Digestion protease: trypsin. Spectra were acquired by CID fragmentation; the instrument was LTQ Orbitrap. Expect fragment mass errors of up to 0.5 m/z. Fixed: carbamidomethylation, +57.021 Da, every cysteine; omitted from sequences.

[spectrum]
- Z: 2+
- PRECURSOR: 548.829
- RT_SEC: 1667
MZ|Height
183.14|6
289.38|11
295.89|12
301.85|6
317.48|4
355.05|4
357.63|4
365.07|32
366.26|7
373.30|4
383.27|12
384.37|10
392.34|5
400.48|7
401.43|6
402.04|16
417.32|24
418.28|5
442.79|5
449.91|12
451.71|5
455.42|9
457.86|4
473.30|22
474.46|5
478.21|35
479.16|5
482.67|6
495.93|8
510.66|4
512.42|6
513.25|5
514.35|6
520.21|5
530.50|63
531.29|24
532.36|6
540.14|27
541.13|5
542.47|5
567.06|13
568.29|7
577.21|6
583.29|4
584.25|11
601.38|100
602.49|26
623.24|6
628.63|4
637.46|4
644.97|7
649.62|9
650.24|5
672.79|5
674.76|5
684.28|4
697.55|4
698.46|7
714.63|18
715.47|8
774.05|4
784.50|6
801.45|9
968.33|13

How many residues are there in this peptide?
Length: 10 residues.

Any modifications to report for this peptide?
Yes. Modification list: cyclisation to pyroglutamate on the N-terminus.

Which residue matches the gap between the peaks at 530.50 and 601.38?
With a residue mass of 71.04, alanine (A) matches the gap of 70.88.

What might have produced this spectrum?
[Gln->pyro-Glu]-QALSLAINRK
Conf.: very strong

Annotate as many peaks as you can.
m/z 183.14: b(2)
m/z 365.07: b(4)-H2O
m/z 383.27: b(4)
m/z 417.32: y(3)
m/z 418.28: y(3) isotope
m/z 478.21: b(5)-H2O
m/z 512.42: y(4)-H2O
m/z 530.50: y(4)
m/z 540.14: prec-H2O++
m/z 601.38: y(5)
m/z 602.49: y(5) isotope
m/z 714.63: y(6)
m/z 715.47: y(6) isotope
m/z 784.50: y(7)-NH3
m/z 801.45: y(7)